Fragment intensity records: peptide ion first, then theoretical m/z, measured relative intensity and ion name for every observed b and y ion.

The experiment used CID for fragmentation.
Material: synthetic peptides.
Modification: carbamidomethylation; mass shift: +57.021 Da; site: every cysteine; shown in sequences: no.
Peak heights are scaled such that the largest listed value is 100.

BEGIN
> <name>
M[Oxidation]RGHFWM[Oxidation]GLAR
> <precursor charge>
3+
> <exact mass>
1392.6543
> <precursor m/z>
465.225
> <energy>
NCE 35
peak_mz = 416.1896; rel_int = 100; id = b6++
peak_mz = 416.2616; rel_int = 100; id = y4+
peak_mz = 498.2242; rel_int = 56; id = b4+
peak_mz = 563.2970; rel_int = 52; id = y5+
peak_mz = 489.7073; rel_int = 28; id = b7++
peak_mz = 448.7260; rel_int = 26; id = y7++
peak_mz = 645.2926; rel_int = 24; id = b5+
peak_mz = 749.3763; rel_int = 20; id = y6+
peak_mz = 323.1499; rel_int = 18; id = b5++
peak_mz = 375.1918; rel_int = 17; id = y6++
peak_mz = 249.6157; rel_int = 8; id = b4++
peak_mz = 610.2786; rel_int = 6; id = b10++
peak_mz = 175.1190; rel_int = 6; id = y1+
peak_mz = 574.7601; rel_int = 5; id = b9++
peak_mz = 246.1561; rel_int = 4; id = y2+
peak_mz = 518.2180; rel_int = 4; id = b8++
peak_mz = 359.2401; rel_int = 3; id = y3+
peak_mz = 896.4447; rel_int = 3; id = y7+
peak_mz = 282.1521; rel_int = 2; id = y5++
peak_mz = 623.8167; rel_int = 2; id = y10++
peak_mz = 517.2554; rel_int = 1; id = y8++
peak_mz = 831.3719; rel_int = 1; id = b6+
peak_mz = 304.1438; rel_int = 1; id = b2+
peak_mz = 361.1653; rel_int = 1; id = b3+
peak_mz = 181.0863; rel_int = 1; id = b3++
peak_mz = 180.1237; rel_int = 1; id = y3++
peak_mz = 208.6344; rel_int = 1; id = y4++
END

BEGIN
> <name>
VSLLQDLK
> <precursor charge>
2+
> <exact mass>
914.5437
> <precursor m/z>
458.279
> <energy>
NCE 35
peak_mz = 729.4505; rel_int = 100; id = y6+
peak_mz = 616.3665; rel_int = 54; id = y5+
peak_mz = 503.2824; rel_int = 34; id = y4+
peak_mz = 816.4825; rel_int = 32; id = y7+
peak_mz = 187.1077; rel_int = 26; id = b2+
peak_mz = 260.1969; rel_int = 25; id = y2+
peak_mz = 656.3614; rel_int = 24; id = b6+
peak_mz = 365.2289; rel_int = 23; id = y6++
peak_mz = 413.2758; rel_int = 13; id = b4+
peak_mz = 375.2238; rel_int = 12; id = y3+
peak_mz = 300.1918; rel_int = 7; id = b3+
peak_mz = 769.4454; rel_int = 5; id = b7+
peak_mz = 541.3344; rel_int = 5; id = b5+
peak_mz = 147.1128; rel_int = 3; id = y1+
peak_mz = 408.7449; rel_int = 3; id = y7++
peak_mz = 252.1448; rel_int = 1; id = y4++
END

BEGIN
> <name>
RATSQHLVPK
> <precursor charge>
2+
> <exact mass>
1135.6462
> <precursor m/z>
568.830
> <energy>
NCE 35
peak_mz = 490.7798; rel_int = 100; id = y9++
peak_mz = 455.2613; rel_int = 79; id = y8++
peak_mz = 495.7776; rel_int = 56; id = b9++
peak_mz = 893.4952; rel_int = 48; id = b8+
peak_mz = 456.3181; rel_int = 44; id = y4+
peak_mz = 244.1656; rel_int = 40; id = y2+
peak_mz = 544.2838; rel_int = 37; id = b5+
peak_mz = 990.5479; rel_int = 31; id = b9+
peak_mz = 341.1750; rel_int = 29; id = b6++
peak_mz = 721.4355; rel_int = 27; id = y6+
peak_mz = 343.2340; rel_int = 18; id = y3+
peak_mz = 980.5524; rel_int = 18; id = y9+
peak_mz = 228.1455; rel_int = 17; id = b2+
peak_mz = 416.2252; rel_int = 13; id = b4+
peak_mz = 447.2512; rel_int = 11; id = b8++
peak_mz = 681.3427; rel_int = 10; id = b6+
peak_mz = 593.3770; rel_int = 8; id = y5+
peak_mz = 794.4268; rel_int = 8; id = b7+
peak_mz = 297.1921; rel_int = 7; id = y5++
peak_mz = 329.1932; rel_int = 7; id = b3+
peak_mz = 808.4676; rel_int = 7; id = y7+
peak_mz = 909.5153; rel_int = 5; id = y8+
peak_mz = 361.2214; rel_int = 3; id = y6++
END

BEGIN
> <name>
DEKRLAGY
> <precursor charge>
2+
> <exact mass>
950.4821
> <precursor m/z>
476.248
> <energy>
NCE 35
peak_mz = 418.7349; rel_int = 100; id = y7++
peak_mz = 354.2136; rel_int = 41; id = y6++
peak_mz = 579.3250; rel_int = 13; id = y5+
peak_mz = 707.4199; rel_int = 13; id = y6+
peak_mz = 239.1026; rel_int = 10; id = y2+
peak_mz = 182.0812; rel_int = 9; id = y1+
peak_mz = 713.3940; rel_int = 9; id = b6+
peak_mz = 385.7114; rel_int = 5; id = b7++
peak_mz = 245.0768; rel_int = 4; id = b2+
peak_mz = 642.3569; rel_int = 4; id = b5+
peak_mz = 770.4155; rel_int = 4; id = b7+
peak_mz = 357.2007; rel_int = 4; id = b6++
peak_mz = 529.2729; rel_int = 3; id = b4+
peak_mz = 423.2238; rel_int = 3; id = y4+
peak_mz = 310.1397; rel_int = 2; id = y3+
peak_mz = 321.6821; rel_int = 1; id = b5++
peak_mz = 265.1401; rel_int = 1; id = b4++
peak_mz = 836.4625; rel_int = 1; id = y7+
peak_mz = 373.1718; rel_int = 1; id = b3+
peak_mz = 290.1661; rel_int = 1; id = y5++
END

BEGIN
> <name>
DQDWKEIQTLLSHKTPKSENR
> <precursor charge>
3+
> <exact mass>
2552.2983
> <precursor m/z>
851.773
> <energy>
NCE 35
peak_mz = 941.0131; rel_int = 100; id = y16++
peak_mz = 831.4319; rel_int = 86; id = y7+
peak_mz = 1005.0605; rel_int = 68; id = y17++
peak_mz = 730.3842; rel_int = 64; id = y6+
peak_mz = 876.4918; rel_int = 42; id = y15++
peak_mz = 1155.6136; rel_int = 30; id = y19++
peak_mz = 802.3366; rel_int = 30; id = b6+
peak_mz = 959.5269; rel_int = 29; id = y8+
peak_mz = 1098.1002; rel_int = 18; id = y18++
peak_mz = 359.1198; rel_int = 18; id = b3+
peak_mz = 861.9441; rel_int = 16; id = b14++
peak_mz = 912.4680; rel_int = 15; id = b15++
peak_mz = 289.1619; rel_int = 14; id = y2+
peak_mz = 1183.6178; rel_int = 14; id = y10+
peak_mz = 819.9497; rel_int = 13; id = y14++
peak_mz = 592.3126; rel_int = 12; id = y10++
peak_mz = 1096.5858; rel_int = 12; id = y9+
peak_mz = 548.7965; rel_int = 9; id = y9++
peak_mz = 915.4207; rel_int = 9; id = b7+
peak_mz = 545.1990; rel_int = 9; id = b4+
peak_mz = 705.3966; rel_int = 8; id = y12++
peak_mz = 755.9205; rel_int = 7; id = y13++
peak_mz = 505.2365; rel_int = 6; id = y4+
peak_mz = 648.8546; rel_int = 6; id = y11++
peak_mz = 1296.7019; rel_int = 5; id = y11+
peak_mz = 673.2940; rel_int = 4; id = b5+
peak_mz = 633.3315; rel_int = 4; id = y5+
peak_mz = 1043.4792; rel_int = 4; id = b8+
peak_mz = 1257.6110; rel_int = 3; id = b10+
peak_mz = 1144.5270; rel_int = 3; id = b9+
peak_mz = 1068.5579; rel_int = 3; id = b18++
peak_mz = 401.6719; rel_int = 3; id = b6++
peak_mz = 685.8512; rel_int = 3; id = b11++
peak_mz = 729.3672; rel_int = 3; id = b12++
peak_mz = 1190.1006; rel_int = 3; id = b20++
peak_mz = 1370.6951; rel_int = 3; id = b11+
peak_mz = 244.0928; rel_int = 2; id = b2+
peak_mz = 1457.7271; rel_int = 2; id = b12+
peak_mz = 629.3091; rel_int = 2; id = b10++
peak_mz = 416.2196; rel_int = 2; id = y7++
peak_mz = 418.2045; rel_int = 2; id = y3+
peak_mz = 480.2671; rel_int = 2; id = y8++
peak_mz = 572.7671; rel_int = 2; id = b9++
peak_mz = 1025.0419; rel_int = 1; id = b17++
peak_mz = 458.2140; rel_int = 1; id = b7++
peak_mz = 1510.8336; rel_int = 1; id = y13+
peak_mz = 1594.7860; rel_int = 1; id = b13+
peak_mz = 522.2433; rel_int = 1; id = b8++
peak_mz = 365.6957; rel_int = 1; id = y6++
peak_mz = 1219.6429; rel_int = 1; id = y20++
peak_mz = 1409.7859; rel_int = 1; id = y12+
peak_mz = 317.1694; rel_int = 1; id = y5++
peak_mz = 337.1506; rel_int = 1; id = b5++
peak_mz = 1722.8810; rel_int = 1; id = b14+
peak_mz = 1751.9763; rel_int = 1; id = y15+
peak_mz = 253.1219; rel_int = 1; id = y4++
peak_mz = 1638.8922; rel_int = 1; id = y14+
END

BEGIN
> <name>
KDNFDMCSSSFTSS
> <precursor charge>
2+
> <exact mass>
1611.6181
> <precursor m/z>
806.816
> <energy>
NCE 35
peak_mz = 754.2950; rel_int = 100; id = b13++
peak_mz = 911.3386; rel_int = 39; id = b7+
peak_mz = 702.2941; rel_int = 39; id = y7+
peak_mz = 1319.5031; rel_int = 37; id = b11+
peak_mz = 710.7791; rel_int = 36; id = b12++
peak_mz = 751.3079; rel_int = 28; id = b6+
peak_mz = 862.3247; rel_int = 23; id = y8+
peak_mz = 1085.4027; rel_int = 22; id = b9+
peak_mz = 998.3706; rel_int = 20; id = b8+
peak_mz = 993.3652; rel_int = 18; id = y9+
peak_mz = 620.2675; rel_int = 18; id = b5+
peak_mz = 1108.3922; rel_int = 16; id = y10+
peak_mz = 1172.4347; rel_int = 13; id = b10+
peak_mz = 528.2300; rel_int = 9; id = y5+
peak_mz = 660.2552; rel_int = 8; id = b11++
peak_mz = 1420.5508; rel_int = 8; id = b12+
peak_mz = 615.2620; rel_int = 7; id = y6+
peak_mz = 441.1980; rel_int = 6; id = y4+
peak_mz = 505.2405; rel_int = 6; id = b4+
peak_mz = 456.1729; rel_int = 6; id = b7++
peak_mz = 499.6890; rel_int = 4; id = b8++
peak_mz = 294.1296; rel_int = 4; id = y3+
peak_mz = 543.2050; rel_int = 4; id = b9++
peak_mz = 1484.5304; rel_int = 3; id = y13+
peak_mz = 1369.5035; rel_int = 3; id = y12+
peak_mz = 1255.4606; rel_int = 3; id = y11+
peak_mz = 244.1292; rel_int = 2; id = b2+
peak_mz = 358.1721; rel_int = 2; id = b3+
END

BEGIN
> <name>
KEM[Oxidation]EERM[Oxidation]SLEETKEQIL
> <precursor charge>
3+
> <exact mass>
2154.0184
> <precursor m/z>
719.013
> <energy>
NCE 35
peak_mz = 648.2839; rel_int = 100; id = b10++
peak_mz = 1013.9690; rel_int = 76; id = y16++
peak_mz = 955.9271; rel_int = 72; id = b15++
peak_mz = 763.3291; rel_int = 62; id = b12++
peak_mz = 827.3766; rel_int = 53; id = b13++
peak_mz = 583.7626; rel_int = 50; id = b9++
peak_mz = 1012.4692; rel_int = 50; id = b16++
peak_mz = 949.4477; rel_int = 45; id = y15++
peak_mz = 731.4298; rel_int = 45; id = y6+
peak_mz = 595.3192; rel_int = 43; id = y10++
peak_mz = 860.4724; rel_int = 41; id = y7+
peak_mz = 891.8979; rel_int = 29; id = b14++
peak_mz = 811.4087; rel_int = 27; id = y13++
peak_mz = 989.5150; rel_int = 25; id = y8+
peak_mz = 630.3821; rel_int = 20; id = y5+
peak_mz = 534.2228; rel_int = 18; id = b4+
peak_mz = 819.3665; rel_int = 18; id = b6+
peak_mz = 875.9300; rel_int = 16; id = y14++
peak_mz = 663.2654; rel_int = 16; id = b5+
peak_mz = 551.8032; rel_int = 14; id = y9++
peak_mz = 712.8052; rel_int = 14; id = b11++
peak_mz = 483.7046; rel_int = 10; id = b7++
peak_mz = 410.1869; rel_int = 9; id = b6++
peak_mz = 668.8369; rel_int = 9; id = y11++
peak_mz = 495.2611; rel_int = 9; id = y8++
peak_mz = 258.1448; rel_int = 8; id = b2+
peak_mz = 527.2206; rel_int = 8; id = b8++
peak_mz = 245.1860; rel_int = 7; id = y2+
peak_mz = 1102.5990; rel_int = 6; id = y9+
peak_mz = 373.2445; rel_int = 6; id = y3+
peak_mz = 502.2871; rel_int = 6; id = y4+
peak_mz = 966.4019; rel_int = 4; id = b7+
peak_mz = 1166.5181; rel_int = 4; id = b9+
peak_mz = 405.1802; rel_int = 2; id = b3+
peak_mz = 366.2185; rel_int = 2; id = y6++
peak_mz = 1336.6665; rel_int = 2; id = y11+
peak_mz = 1189.6311; rel_int = 2; id = y10+
peak_mz = 1525.6509; rel_int = 1; id = b12+
peak_mz = 1295.5607; rel_int = 1; id = b10+
peak_mz = 1053.4340; rel_int = 1; id = b8+
peak_mz = 1424.6031; rel_int = 1; id = b11+
peak_mz = 332.1364; rel_int = 1; id = b5++
END

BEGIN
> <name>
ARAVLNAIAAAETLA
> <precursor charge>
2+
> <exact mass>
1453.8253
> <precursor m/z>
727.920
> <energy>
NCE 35
peak_mz = 626.8541; rel_int = 100; id = b13++
peak_mz = 683.3961; rel_int = 98; id = b14++
peak_mz = 951.5734; rel_int = 57; id = b10+
peak_mz = 809.4992; rel_int = 47; id = b8+
peak_mz = 1022.6105; rel_int = 40; id = b11+
peak_mz = 880.5363; rel_int = 40; id = b9+
peak_mz = 1151.6531; rel_int = 22; id = b12+
peak_mz = 511.3351; rel_int = 22; id = b5+
peak_mz = 511.8089; rel_int = 22; id = b11++
peak_mz = 625.3780; rel_int = 22; id = b6+
peak_mz = 646.3406; rel_int = 19; id = y7+
peak_mz = 504.2664; rel_int = 15; id = y5+
peak_mz = 696.4152; rel_int = 13; id = b7+
peak_mz = 576.3302; rel_int = 13; id = b12++
peak_mz = 1252.7008; rel_int = 12; id = b13+
peak_mz = 433.2293; rel_int = 10; id = y4+
peak_mz = 575.3035; rel_int = 10; id = y6+
peak_mz = 398.2510; rel_int = 7; id = b4+
peak_mz = 476.2903; rel_int = 6; id = b10++
peak_mz = 304.1867; rel_int = 6; id = y3+
peak_mz = 759.4247; rel_int = 5; id = y8+
peak_mz = 299.1826; rel_int = 4; id = b3+
peak_mz = 440.7718; rel_int = 4; id = b9++
peak_mz = 228.1455; rel_int = 3; id = b2+
peak_mz = 944.5048; rel_int = 3; id = y10+
peak_mz = 692.4014; rel_int = 2; id = y14++
peak_mz = 1057.5887; rel_int = 2; id = y11+
peak_mz = 830.4618; rel_int = 2; id = y9+
peak_mz = 405.2532; rel_int = 1; id = b8++
peak_mz = 1227.6943; rel_int = 1; id = y13+
peak_mz = 1156.6572; rel_int = 1; id = y12+
peak_mz = 203.1390; rel_int = 1; id = y2+
peak_mz = 348.7112; rel_int = 1; id = b7++
peak_mz = 1383.7954; rel_int = 1; id = y14+
END

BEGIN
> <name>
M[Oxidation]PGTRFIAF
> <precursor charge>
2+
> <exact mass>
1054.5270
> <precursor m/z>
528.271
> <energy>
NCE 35
peak_mz = 445.7313; rel_int = 100; id = b8++
peak_mz = 890.4553; rel_int = 33; id = b8+
peak_mz = 166.0863; rel_int = 21; id = y1+
peak_mz = 819.4182; rel_int = 17; id = b7+
peak_mz = 410.2127; rel_int = 16; id = b7++
peak_mz = 811.4461; rel_int = 14; id = y7+
peak_mz = 454.7531; rel_int = 14; id = y8++
peak_mz = 237.1234; rel_int = 10; id = y2+
peak_mz = 245.0954; rel_int = 7; id = b2+
peak_mz = 754.4246; rel_int = 4; id = y6+
peak_mz = 706.3341; rel_int = 4; id = b6+
peak_mz = 908.4988; rel_int = 3; id = y8+
peak_mz = 353.6707; rel_int = 3; id = b6++
peak_mz = 653.3770; rel_int = 3; id = y5+
peak_mz = 559.2657; rel_int = 2; id = b5+
peak_mz = 280.1365; rel_int = 2; id = b5++
peak_mz = 302.1169; rel_int = 2; id = b3+
peak_mz = 403.1646; rel_int = 2; id = b4+
peak_mz = 406.2267; rel_int = 2; id = y7++
peak_mz = 350.2074; rel_int = 1; id = y3+
peak_mz = 327.1921; rel_int = 1; id = y5++
END

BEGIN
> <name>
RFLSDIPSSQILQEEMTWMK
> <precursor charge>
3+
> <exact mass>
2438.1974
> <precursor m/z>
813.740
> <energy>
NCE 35
peak_mz = 622.8353; rel_int = 100; id = b11++
peak_mz = 988.4933; rel_int = 97; id = b17++
peak_mz = 732.4039; rel_int = 76; id = b6+
peak_mz = 1082.4645; rel_int = 57; id = y8+
peak_mz = 1081.5330; rel_int = 53; id = b18++
peak_mz = 565.2803; rel_int = 50; id = y4+
peak_mz = 464.2326; rel_int = 44; id = y3+
peak_mz = 937.9695; rel_int = 42; id = b16++
peak_mz = 679.3774; rel_int = 42; id = b12++
peak_mz = 954.4059; rel_int = 40; id = y7+
peak_mz = 1195.5486; rel_int = 36; id = y9+
peak_mz = 743.4066; rel_int = 33; id = b13++
peak_mz = 696.3207; rel_int = 32; id = y5+
peak_mz = 566.2933; rel_int = 26; id = b10++
peak_mz = 854.4077; rel_int = 25; id = y14++
peak_mz = 1131.5793; rel_int = 24; id = b10+
peak_mz = 872.4492; rel_int = 24; id = b15++
peak_mz = 825.3633; rel_int = 21; id = y6+
peak_mz = 1068.5212; rel_int = 16; id = y18++
peak_mz = 598.2780; rel_int = 15; id = y9++
peak_mz = 619.3198; rel_int = 15; id = b5+
peak_mz = 916.4887; rel_int = 14; id = b8+
peak_mz = 1003.5208; rel_int = 13; id = b9+
peak_mz = 654.8199; rel_int = 12; id = y10++
peak_mz = 762.3653; rel_int = 12; id = y12++
peak_mz = 1244.6633; rel_int = 11; id = b11+
peak_mz = 1011.9792; rel_int = 10; id = y17++
peak_mz = 278.1533; rel_int = 10; id = y2+
peak_mz = 718.8492; rel_int = 8; id = y11++
peak_mz = 910.9497; rel_int = 8; id = y15++
peak_mz = 1357.7474; rel_int = 7; id = b12+
peak_mz = 541.7359; rel_int = 7; id = y8++
peak_mz = 417.2609; rel_int = 6; id = b3+
peak_mz = 1308.6327; rel_int = 6; id = y10+
peak_mz = 415.2320; rel_int = 5; id = b7++
peak_mz = 502.2640; rel_int = 5; id = b9++
peak_mz = 504.2929; rel_int = 4; id = b4+
peak_mz = 1610.7552; rel_int = 2; id = y13+
peak_mz = 283.1438; rel_int = 2; id = y4++
peak_mz = 829.4567; rel_int = 2; id = b7+
peak_mz = 1485.8060; rel_int = 1; id = b13+
peak_mz = 304.1768; rel_int = 1; id = b2+
peak_mz = 413.1853; rel_int = 1; id = y6++
peak_mz = 1436.6913; rel_int = 1; id = y11+
peak_mz = 310.1635; rel_int = 1; id = b5++
END

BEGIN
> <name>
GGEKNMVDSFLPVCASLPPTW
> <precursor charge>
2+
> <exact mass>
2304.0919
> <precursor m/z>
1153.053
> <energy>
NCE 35
peak_mz = 500.2504; rel_int = 100; id = y4+
peak_mz = 1805.8561; rel_int = 83; id = b17+
peak_mz = 1178.5510; rel_int = 77; id = b11+
peak_mz = 1127.5554; rel_int = 66; id = y10+
peak_mz = 1065.4669; rel_int = 20; id = b10+
peak_mz = 1240.6394; rel_int = 15; id = y11+
peak_mz = 1374.6722; rel_int = 14; id = b13+
peak_mz = 831.3665; rel_int = 10; id = b8+
peak_mz = 931.4342; rel_int = 7; id = y8+
peak_mz = 716.3396; rel_int = 7; id = b7+
peak_mz = 1474.7399; rel_int = 6; id = y13+
peak_mz = 1030.5027; rel_int = 6; id = y9+
peak_mz = 1605.7400; rel_int = 5; id = b15+
peak_mz = 1534.7029; rel_int = 5; id = b14+
peak_mz = 918.3986; rel_int = 5; id = b9+
peak_mz = 403.1976; rel_int = 4; id = y3+
peak_mz = 1031.5105; rel_int = 4; id = y18++
peak_mz = 1589.7668; rel_int = 4; id = y14+
peak_mz = 613.3344; rel_int = 4; id = y5+
peak_mz = 1096.0317; rel_int = 4; id = y19++
peak_mz = 1692.7720; rel_int = 3; id = b16+
peak_mz = 1051.0083; rel_int = 3; id = b20++
peak_mz = 951.9581; rel_int = 3; id = b18++
peak_mz = 771.4036; rel_int = 3; id = y7+
peak_mz = 1000.4844; rel_int = 3; id = b19++
peak_mz = 1387.7079; rel_int = 3; id = y12+
peak_mz = 1275.6038; rel_int = 2; id = b12+
peak_mz = 903.4317; rel_int = 2; id = b17++
peak_mz = 617.2712; rel_int = 2; id = b6+
peak_mz = 1688.8352; rel_int = 1; id = y15+
peak_mz = 700.3665; rel_int = 1; id = y6+
peak_mz = 767.8550; rel_int = 1; id = b14++
peak_mz = 486.2307; rel_int = 1; id = b5+
peak_mz = 1902.9088; rel_int = 1; id = b18+
peak_mz = 803.3736; rel_int = 1; id = b15++
peak_mz = 1819.8757; rel_int = 1; id = y16+
peak_mz = 372.1878; rel_int = 1; id = b4+
peak_mz = 687.8397; rel_int = 1; id = b13++
peak_mz = 638.3055; rel_int = 1; id = b12++
peak_mz = 533.2371; rel_int = 1; id = b10++
peak_mz = 1933.9187; rel_int = 1; id = y17+
peak_mz = 1999.9615; rel_int = 1; id = b19+
END